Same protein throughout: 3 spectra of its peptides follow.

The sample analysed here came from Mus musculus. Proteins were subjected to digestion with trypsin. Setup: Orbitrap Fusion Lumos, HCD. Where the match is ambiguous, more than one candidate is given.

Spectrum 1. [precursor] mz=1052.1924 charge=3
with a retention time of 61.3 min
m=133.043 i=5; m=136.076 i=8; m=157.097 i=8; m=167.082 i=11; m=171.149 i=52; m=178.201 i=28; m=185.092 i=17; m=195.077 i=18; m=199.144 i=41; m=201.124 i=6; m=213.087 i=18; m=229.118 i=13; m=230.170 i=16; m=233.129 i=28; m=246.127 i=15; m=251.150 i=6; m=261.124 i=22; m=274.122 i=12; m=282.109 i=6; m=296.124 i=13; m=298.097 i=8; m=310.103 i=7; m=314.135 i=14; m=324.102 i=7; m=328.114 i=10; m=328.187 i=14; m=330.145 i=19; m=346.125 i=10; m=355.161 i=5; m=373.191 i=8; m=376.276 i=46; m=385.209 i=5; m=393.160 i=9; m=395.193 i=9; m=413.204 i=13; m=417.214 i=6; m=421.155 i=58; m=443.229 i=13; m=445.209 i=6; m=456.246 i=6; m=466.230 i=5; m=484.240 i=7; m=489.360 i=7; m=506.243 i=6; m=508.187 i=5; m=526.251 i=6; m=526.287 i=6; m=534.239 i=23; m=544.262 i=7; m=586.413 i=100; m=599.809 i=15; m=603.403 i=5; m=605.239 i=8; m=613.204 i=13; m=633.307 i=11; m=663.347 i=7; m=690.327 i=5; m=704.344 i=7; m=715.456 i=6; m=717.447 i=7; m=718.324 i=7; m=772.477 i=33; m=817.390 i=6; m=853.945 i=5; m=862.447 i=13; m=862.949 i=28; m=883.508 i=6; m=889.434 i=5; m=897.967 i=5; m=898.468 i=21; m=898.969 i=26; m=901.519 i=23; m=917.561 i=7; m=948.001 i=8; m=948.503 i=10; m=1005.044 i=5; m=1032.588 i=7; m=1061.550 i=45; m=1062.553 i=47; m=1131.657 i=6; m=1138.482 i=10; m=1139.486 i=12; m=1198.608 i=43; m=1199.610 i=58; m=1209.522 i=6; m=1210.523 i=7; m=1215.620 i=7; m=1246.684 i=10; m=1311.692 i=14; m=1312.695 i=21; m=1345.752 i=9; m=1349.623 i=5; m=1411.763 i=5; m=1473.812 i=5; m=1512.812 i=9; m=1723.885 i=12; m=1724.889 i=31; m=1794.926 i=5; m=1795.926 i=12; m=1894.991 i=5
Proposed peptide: VVETDPSPYC(cam)IVAPDTVIHC(cam)EGEPIK(tmt) (confident)
Peak identities:
376.28 → y1
489.36 → y2
586.41 → y3
715.46 → y4
772.48 → y5
901.52 → y6
1061.55 → y7
1198.61 → y8
599.81 → y8 2+
1311.69 → y9
1723.89 → y13
862.45 → y13 2+
1794.93 → y14
897.97 → y14 2+
199.14 → b2
328.19 → b3
544.26 → b5
883.51 → y6-H2O
526.25 → b5-H2O
171.15 → a2
296.12 → int TDP-H2O
314.14 → int TDP
328.11 → int ETD-H2O
346.13 → int ETD
373.19 → int C(cam)IV
413.20 → int PDTV
421.16 → int PYC(cam)
445.21 → int PSPY
508.19 → int SPYC(cam)
526.29 → int PDTVI
534.24 → int PYC(cam)I
605.24 → int PSPYC(cam)
633.31 → int PYC(cam)IV
663.35 → int PDTVIH
704.34 → int PYC(cam)IVA
718.32 → int PSPYC(cam)I
133.04 → Imm-C(cam)
136.08 → Imm-Y
230.17 → whole tag
1062.55 → y7 iso1
1199.61 → y8 iso1
1312.70 → y9 iso1
1795.93 → y14 iso1

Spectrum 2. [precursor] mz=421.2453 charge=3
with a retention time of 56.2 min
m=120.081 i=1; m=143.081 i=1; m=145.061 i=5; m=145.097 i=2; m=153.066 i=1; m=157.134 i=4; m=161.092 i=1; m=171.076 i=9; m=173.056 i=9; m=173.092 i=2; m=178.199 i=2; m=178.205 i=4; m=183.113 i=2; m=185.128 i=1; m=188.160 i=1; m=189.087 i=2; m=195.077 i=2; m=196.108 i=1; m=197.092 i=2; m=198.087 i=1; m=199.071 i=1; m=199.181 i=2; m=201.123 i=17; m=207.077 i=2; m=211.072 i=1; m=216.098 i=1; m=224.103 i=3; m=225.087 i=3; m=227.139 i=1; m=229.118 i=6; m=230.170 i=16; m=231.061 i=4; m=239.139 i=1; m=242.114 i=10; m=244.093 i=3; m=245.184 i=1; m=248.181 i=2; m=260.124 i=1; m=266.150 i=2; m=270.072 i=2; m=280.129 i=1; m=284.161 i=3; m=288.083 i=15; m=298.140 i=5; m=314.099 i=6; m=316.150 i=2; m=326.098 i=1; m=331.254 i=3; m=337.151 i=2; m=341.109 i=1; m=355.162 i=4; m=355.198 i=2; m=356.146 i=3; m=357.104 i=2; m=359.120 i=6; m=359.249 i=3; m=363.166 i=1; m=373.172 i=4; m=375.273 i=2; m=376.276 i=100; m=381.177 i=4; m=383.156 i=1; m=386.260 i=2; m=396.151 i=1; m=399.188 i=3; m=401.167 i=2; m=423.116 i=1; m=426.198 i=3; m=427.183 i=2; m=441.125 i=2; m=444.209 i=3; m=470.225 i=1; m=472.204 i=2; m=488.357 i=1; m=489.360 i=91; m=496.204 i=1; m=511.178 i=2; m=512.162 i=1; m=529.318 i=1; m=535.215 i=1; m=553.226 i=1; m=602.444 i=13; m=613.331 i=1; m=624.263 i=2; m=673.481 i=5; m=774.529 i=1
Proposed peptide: GDDLSTAILK(tmt) (confident)
Peak identities:
376.28 → y1
489.36 → y2
245.18 → y2 2+
602.44 → y3
673.48 → y4
774.53 → y5
173.06 → b2
288.08 → b3
401.17 → b4
359.25 → y1-NH3
270.07 → b3-H2O
383.16 → b4-H2O
145.06 → a2
373.17 → a4
145.10 → int TA-CO
157.13 → int AI-CO
161.09 → int ST-CO
171.08 → int ST-H2O
173.09 → int TA
183.11 → int LS-H2O
185.13 → int AI
189.09 → int ST
201.12 → int LS
229.12 → int DL
231.06 → int DD
242.11 → int STA-H2O
260.12 → int STA
298.14 → int DLS-H2O
316.15 → int DLS
230.17 → whole tag

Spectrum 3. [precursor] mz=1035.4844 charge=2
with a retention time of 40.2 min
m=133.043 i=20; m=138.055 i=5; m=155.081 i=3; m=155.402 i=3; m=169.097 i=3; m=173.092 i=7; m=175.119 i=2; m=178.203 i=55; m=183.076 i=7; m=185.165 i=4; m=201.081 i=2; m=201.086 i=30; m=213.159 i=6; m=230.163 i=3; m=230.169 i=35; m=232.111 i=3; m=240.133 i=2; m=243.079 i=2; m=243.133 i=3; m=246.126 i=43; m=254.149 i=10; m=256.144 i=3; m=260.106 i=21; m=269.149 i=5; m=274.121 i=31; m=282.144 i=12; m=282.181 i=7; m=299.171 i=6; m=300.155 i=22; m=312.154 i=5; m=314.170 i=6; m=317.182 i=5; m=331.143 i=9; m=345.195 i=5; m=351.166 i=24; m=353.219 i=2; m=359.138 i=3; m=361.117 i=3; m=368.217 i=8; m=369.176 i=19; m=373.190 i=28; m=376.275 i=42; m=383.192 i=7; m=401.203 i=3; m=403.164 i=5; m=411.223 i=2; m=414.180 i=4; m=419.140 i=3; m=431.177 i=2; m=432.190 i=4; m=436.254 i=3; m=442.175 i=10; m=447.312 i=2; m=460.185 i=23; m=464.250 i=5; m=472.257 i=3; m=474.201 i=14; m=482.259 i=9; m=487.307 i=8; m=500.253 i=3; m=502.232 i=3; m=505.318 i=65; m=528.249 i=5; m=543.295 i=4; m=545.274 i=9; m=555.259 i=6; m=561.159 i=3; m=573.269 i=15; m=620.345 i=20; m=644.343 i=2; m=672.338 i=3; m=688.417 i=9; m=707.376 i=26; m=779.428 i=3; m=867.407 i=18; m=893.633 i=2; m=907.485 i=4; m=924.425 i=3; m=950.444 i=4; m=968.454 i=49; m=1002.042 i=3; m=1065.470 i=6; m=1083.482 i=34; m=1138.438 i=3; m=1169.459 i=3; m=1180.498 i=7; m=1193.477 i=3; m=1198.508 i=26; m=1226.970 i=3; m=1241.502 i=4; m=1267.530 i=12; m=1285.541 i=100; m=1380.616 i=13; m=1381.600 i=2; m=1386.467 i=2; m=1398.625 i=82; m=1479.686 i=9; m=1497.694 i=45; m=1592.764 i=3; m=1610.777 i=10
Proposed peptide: EAVC(cam)IVLSDDTC(cam)SDEK(tmt) (confident)
Peak identities:
376.28 → y1
505.32 → y2
620.35 → y3
707.38 → y4
867.41 → y5
968.45 → y6
1083.48 → y7
1198.51 → y8
1285.54 → y9
1398.63 → y10
1497.69 → y11
1610.78 → y12
201.09 → b2
300.16 → b3
460.19 → b4
573.27 → b5
672.34 → b6
487.31 → y2-H2O
950.44 → y6-H2O
1065.47 → y7-H2O
1180.50 → y8-H2O
1267.53 → y9-H2O
1380.62 → y10-H2O
1381.60 → y10-NH3
1479.69 → y11-H2O
1592.76 → y12-H2O
183.08 → b2-H2O
282.14 → b3-H2O
442.18 → b4-H2O
555.26 → b5-H2O
173.09 → a2
432.19 → a4
545.27 → a5
644.34 → a6
185.17 → int IV-CO
213.16 → int IV
232.11 → int VC(cam)-CO
246.13 → int C(cam)I-CO
260.11 → int VC(cam)
274.12 → int C(cam)I
331.14 → int AVC(cam)
373.19 → int VC(cam)I
419.14 → int SDDT
431.18 → int LSDD
472.26 → int VC(cam)IV
133.04 → Imm-C(cam)
230.17 → whole tag

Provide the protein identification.
Transitional endoplasmic reticulum ATPase (Vcp, Q01853).

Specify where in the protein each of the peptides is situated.
GDDLSTAILK (9-18), EAVCIVLSDDTCSDEK (66-81), VVETDPSPYCIVAPDTVIHCEGEPIK (165-190).

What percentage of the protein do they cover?
They cover 6% of the protein, 52 of its 806 residues.